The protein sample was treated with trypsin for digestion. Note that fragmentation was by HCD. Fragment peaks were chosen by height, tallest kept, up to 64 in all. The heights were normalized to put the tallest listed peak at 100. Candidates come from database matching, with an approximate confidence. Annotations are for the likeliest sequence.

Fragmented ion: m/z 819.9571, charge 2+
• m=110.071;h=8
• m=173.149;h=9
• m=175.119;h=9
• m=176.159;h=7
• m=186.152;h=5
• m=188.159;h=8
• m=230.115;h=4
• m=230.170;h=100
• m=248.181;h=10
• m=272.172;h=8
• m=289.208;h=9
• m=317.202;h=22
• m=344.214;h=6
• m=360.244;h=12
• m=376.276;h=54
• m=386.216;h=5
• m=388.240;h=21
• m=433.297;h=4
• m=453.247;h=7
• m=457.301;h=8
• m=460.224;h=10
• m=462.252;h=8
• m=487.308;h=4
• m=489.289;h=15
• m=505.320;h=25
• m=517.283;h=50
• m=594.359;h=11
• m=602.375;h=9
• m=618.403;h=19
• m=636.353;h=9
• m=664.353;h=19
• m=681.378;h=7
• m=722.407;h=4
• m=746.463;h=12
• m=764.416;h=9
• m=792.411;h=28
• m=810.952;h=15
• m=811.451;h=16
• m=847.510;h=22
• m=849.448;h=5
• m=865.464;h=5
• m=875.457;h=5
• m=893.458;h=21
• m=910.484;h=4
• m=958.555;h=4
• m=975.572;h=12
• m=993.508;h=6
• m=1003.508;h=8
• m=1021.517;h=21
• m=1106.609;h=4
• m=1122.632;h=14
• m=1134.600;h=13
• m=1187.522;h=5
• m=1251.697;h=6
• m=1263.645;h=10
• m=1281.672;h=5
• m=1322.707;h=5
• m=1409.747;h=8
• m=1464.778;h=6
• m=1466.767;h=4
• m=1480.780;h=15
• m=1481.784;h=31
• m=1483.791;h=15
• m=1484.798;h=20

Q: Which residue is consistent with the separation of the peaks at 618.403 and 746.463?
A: Gap of 128.060 observed, consistent with residue mass 128.059 for glutamine (Q).

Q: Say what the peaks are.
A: 376.28 y1, 505.32 y2, 618.40 y3, 746.46 y4, 847.51 y5, 975.57 y6, 1122.63 y7, 1322.71 y9, 317.20 b1, 388.24 b2, 517.28 b3, 664.35 b4, 792.41 b5, 893.46 b6, 1021.52 b7, 1134.60 b8, 1263.65 b9, 487.31 y2-H2O, 1003.51 b7-H2O, 289.21 a1, 360.24 a2, 489.29 a3, 636.35 a4, 764.42 a5, 865.46 a6, 1106.61 a8, 810.95 precursor-H2O 2+, 811.45 precursor-NH3 2+, 230.12 internal QT, 230.17 whole tag

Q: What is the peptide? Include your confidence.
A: (tmt)-SAEFQTQLEK(tmt) - confident

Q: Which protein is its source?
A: Nucleoprotein TPR (TPR, P12270, Homo sapiens), residues 997 to 1006 (not unique: other genes encoding it, 1).

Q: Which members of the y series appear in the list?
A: y1, y2, y3, y4, y5, y6, y7 and y9.

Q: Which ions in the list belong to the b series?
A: b1, b2, b3, b4, b5, b6, b7, b8 and b9.